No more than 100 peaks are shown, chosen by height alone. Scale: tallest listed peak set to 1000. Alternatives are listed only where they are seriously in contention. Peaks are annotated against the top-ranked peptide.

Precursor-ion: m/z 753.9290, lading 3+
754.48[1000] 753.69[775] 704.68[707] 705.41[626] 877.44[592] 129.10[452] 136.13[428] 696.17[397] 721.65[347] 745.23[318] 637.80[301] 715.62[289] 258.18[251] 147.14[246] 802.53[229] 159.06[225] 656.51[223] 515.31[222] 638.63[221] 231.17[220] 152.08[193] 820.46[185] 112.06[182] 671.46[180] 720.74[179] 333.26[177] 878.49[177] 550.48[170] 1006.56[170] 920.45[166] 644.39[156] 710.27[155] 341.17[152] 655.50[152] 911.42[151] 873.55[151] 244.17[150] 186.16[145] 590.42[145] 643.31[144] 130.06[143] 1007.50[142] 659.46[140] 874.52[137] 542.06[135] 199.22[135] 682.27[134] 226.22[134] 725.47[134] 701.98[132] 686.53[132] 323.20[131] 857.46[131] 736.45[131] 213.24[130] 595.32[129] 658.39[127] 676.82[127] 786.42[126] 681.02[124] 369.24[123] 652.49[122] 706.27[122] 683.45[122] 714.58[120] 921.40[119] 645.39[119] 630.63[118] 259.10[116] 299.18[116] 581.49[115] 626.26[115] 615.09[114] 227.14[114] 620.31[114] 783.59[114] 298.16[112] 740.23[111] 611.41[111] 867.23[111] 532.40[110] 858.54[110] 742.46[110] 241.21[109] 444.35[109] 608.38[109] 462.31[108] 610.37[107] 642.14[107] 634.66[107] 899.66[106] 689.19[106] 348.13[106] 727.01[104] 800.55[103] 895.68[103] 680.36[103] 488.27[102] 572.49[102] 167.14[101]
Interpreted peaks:
y1 147.14
y3 333.26
y4 462.31
y5 590.42
y6 705.41
y7 820.46
y8 877.44
y9 1006.56
y14 2+ 857.46
b2 159.06
b3 258.18
b13 2+ 720.74
y1-H2O 129.10
b12-H3PO4 2+ 643.31
prec-H3PO4 3+ 721.65
y6 iso1 706.27
y8 iso1 878.49
Likeliest peptide: TGVTSTS[+79.9663]DS[+79.9663]EEEGDDQEGEK
Posterior probability: 15%
Alternative assignments: TGVTS[+79.9663]TSDS[+79.9663]EEEGDDQEGEK (10%); TGVTST[+79.9663]SDS[+79.9663]EEEGDDQEGEK (10%); TGVTS[+79.9663]TS[+79.9663]DSEEEGDDQEGEK (10%); other (55%)

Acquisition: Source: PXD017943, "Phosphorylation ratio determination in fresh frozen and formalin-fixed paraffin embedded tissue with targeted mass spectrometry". Organism: Homo sapiens. Sample details: material: fresh frozen brain tissue; clinical group: normal brain. The experiment used Orbitrap Fusion Lumos as its mass spectrometer. Fragment masses are of low resolution, good to about 0.5 m/z.